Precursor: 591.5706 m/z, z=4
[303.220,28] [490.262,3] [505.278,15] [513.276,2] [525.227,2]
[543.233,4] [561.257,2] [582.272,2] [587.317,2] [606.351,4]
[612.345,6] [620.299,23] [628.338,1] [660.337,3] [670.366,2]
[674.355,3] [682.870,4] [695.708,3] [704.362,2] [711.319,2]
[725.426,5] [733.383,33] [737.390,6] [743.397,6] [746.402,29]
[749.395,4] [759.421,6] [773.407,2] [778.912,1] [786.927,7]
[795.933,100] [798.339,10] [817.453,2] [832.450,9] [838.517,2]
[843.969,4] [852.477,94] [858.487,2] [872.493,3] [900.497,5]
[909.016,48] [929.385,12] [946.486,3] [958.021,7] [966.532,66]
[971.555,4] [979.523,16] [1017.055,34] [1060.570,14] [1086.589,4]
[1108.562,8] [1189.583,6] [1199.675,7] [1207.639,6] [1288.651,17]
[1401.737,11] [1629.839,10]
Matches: {"VGSSTDLIVQRVEFVLDSDKR": "confident, 99%"}
Modified residues: none
Formula: C102H171N29O35
Calculated monoisotopic mass: 2362.2492 Da
Error: +1.7 ppm
Backbone bonds with an ion: 14 of 20
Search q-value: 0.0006
Neutral mass: 2362.253 Da
Order not shown by the fragments: V1-S3, Q10-R11, S18-R21
Ion assignments:
505.28 y4
620.30 y5
733.38 y6
832.45 y7
979.52 y8
490.26 y8^2
1108.56 y9
1207.64 y10
746.40 y12^2
795.93 y13^2
852.48 y14^2
909.02 y15^2
606.35 y15^3
966.53 y16^2
1017.06 y17^2
1060.57 y18^2
773.41 b8
872.49 b16^2
737.39 y12-18^2
786.93 y13-18^2
843.97 y14-17^2
900.50 y15-17^2
958.02 y16-17^2
587.32 p-17^4
513.28 int QRVE

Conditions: Material from Arabidopsis thaliana was analysed. Experimental condition: material: rosette leaf, StrepTactin affinity eluate. The peptides result from digestion with trypsin. Run on Q Exactive.